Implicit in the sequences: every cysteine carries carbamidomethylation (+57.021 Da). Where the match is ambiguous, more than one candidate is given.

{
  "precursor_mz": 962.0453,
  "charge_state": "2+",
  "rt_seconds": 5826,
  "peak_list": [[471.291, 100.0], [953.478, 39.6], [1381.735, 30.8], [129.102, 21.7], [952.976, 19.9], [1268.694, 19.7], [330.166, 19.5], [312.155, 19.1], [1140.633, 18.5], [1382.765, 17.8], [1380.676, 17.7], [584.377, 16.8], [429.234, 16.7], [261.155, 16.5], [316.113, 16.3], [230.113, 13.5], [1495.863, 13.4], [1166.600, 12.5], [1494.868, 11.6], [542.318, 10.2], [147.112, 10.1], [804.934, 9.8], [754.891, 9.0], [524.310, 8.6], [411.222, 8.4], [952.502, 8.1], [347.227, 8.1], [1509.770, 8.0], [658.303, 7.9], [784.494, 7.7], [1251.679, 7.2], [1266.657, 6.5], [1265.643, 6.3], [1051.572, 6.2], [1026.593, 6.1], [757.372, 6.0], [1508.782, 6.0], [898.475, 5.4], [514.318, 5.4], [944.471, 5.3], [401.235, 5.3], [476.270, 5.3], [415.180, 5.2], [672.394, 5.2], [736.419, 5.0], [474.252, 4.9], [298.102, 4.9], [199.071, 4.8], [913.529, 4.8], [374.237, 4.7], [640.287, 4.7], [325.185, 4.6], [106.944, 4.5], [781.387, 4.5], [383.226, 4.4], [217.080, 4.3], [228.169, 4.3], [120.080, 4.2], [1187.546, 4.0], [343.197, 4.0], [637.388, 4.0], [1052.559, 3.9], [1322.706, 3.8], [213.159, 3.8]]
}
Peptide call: ESLVLLQNNQSLLPLNK (99%)
PTMs: none
Matched intensity: 51%
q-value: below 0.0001
Explained peaks: 129.10 -> y1-H2O, 147.11 -> y1, 199.07 -> b2-H2O, 213.16 -> internal-LV, 217.08 -> b2, 261.16 -> y2, 312.16 -> b3-H2O, 325.19 -> internal-PLN, 330.17 -> b3, 374.24 -> y3, 411.22 -> b4-H2O, 429.23 -> b4, 471.29 -> y4, 524.31 -> b5-H2O, 542.32 -> b5, 584.38 -> y5, 637.39 -> b6-H2O, 784.49 -> y7, 1026.59 -> y9, 1140.63 -> y10, 1251.68 -> y11-NH3, 1268.69 -> y11, 1322.71 -> b12-NH3, 1494.87 -> y13, 1495.86 -> y13 13C
Apparently also in the isolation window: EGEVKDVDVTDFIESLK, charge 2, m/z 961.98; its peaks: 316.11 -> b3, 347.23 -> y3, 415.18 -> b4, 476.27 -> y4, 658.30 -> b6, 736.42 -> y6, 757.37 -> b7, 952.50 -> y8, 1051.57 -> y9, 1166.60 -> y10, 1187.55 -> b11, 1508.78 -> y13

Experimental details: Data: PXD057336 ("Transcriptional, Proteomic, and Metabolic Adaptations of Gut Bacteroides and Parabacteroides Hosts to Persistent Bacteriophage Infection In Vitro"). The digesting enzyme was trypsin. How were the spectra acquired? On Orbitrap Exploris 480, using HCD.